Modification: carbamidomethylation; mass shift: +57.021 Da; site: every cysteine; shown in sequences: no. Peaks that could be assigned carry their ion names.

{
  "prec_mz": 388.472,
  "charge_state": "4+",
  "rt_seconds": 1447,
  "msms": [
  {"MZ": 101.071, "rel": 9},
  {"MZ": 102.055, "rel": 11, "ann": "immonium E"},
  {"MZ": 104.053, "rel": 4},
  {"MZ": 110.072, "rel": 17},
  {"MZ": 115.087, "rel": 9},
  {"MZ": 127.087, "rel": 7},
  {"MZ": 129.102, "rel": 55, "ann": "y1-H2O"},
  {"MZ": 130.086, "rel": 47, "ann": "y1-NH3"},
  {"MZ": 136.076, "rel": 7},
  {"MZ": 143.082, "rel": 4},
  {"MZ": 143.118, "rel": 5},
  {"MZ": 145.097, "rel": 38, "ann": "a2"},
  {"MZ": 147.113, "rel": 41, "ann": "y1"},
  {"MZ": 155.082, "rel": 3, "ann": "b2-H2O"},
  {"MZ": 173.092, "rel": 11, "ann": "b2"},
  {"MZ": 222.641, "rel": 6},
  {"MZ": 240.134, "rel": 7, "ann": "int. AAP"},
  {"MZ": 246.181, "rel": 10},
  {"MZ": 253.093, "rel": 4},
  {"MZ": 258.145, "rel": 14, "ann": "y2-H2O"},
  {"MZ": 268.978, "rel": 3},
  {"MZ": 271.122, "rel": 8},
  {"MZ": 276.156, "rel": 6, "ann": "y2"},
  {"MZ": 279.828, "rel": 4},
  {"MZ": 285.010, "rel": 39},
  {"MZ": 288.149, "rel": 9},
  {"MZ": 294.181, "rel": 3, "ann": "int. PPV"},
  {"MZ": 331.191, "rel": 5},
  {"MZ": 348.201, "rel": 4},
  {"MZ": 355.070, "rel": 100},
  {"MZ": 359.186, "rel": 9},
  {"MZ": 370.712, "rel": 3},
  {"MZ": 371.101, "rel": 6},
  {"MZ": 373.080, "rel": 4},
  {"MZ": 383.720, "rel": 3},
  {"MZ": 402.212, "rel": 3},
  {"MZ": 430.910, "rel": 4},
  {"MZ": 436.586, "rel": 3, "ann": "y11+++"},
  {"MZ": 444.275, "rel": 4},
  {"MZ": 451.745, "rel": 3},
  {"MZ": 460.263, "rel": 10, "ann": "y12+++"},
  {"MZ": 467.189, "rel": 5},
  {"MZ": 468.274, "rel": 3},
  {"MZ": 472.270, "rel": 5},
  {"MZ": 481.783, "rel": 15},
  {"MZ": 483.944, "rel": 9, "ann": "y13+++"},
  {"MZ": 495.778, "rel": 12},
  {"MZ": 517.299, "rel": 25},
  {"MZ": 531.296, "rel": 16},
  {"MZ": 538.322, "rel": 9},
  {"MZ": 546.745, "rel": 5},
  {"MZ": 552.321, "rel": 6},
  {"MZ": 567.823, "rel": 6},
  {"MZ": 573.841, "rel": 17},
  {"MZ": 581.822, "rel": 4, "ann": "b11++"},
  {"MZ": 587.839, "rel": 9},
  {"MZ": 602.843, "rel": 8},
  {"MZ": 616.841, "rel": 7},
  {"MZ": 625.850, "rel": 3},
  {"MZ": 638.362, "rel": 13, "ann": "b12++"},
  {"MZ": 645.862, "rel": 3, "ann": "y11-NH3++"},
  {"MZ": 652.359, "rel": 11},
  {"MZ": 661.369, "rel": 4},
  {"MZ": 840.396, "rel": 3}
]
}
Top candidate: TAAPERRSPPVLEK, 0.90
Intensity explained: 38%
Cleavages seen: 6 of 13
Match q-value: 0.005
Protein match: Ladinin-1 (Lad1, P57016)
Location: 252-265
Protein's organism: Mus musculus

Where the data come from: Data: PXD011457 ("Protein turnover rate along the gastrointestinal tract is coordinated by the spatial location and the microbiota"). Source organism: Mus musculus. Sample conditions: fraction: SAX fraction pH 11. The peptides result from digestion with trypsin. The fragments were produced by HCD.